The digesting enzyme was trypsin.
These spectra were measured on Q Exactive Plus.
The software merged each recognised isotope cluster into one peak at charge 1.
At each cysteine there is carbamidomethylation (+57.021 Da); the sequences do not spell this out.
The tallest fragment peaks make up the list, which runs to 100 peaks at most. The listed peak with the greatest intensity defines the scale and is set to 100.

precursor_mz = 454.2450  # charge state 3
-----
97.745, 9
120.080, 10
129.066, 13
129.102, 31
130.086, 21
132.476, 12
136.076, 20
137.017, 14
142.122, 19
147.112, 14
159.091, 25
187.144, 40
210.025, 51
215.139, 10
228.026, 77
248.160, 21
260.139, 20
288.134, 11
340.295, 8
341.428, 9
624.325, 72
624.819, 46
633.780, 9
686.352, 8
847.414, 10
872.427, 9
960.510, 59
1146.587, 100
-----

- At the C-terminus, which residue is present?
  Lysine, K.

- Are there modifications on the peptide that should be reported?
  No, there is none to report.

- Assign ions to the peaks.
  - y1 +K, 147.112
- y2 +T, 248.160
- y8, 960.510
- y9 +W, 1146.587
- y10²⁺ +T, 624.325
- b2 +IT, 215.139
- y1-H2O, 129.102
- y1-NH3, 130.086
- a2, 187.144
- int. TW-CO, 260.139
- int. TW, 288.134
- imm(W), 159.091

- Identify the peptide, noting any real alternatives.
    ITWLERDAQTK - 99%

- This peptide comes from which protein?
  TonB-dependent receptor (BKM63_07250, A0A1J7BVF0), residues 544 to 554; number of other genes with the same peptide: 1.

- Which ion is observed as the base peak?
  m/z 1146.587, ion y9, the last 9 residues (WLERDAQTK), charge 1+.

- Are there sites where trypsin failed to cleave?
  Missed after R6; count 1.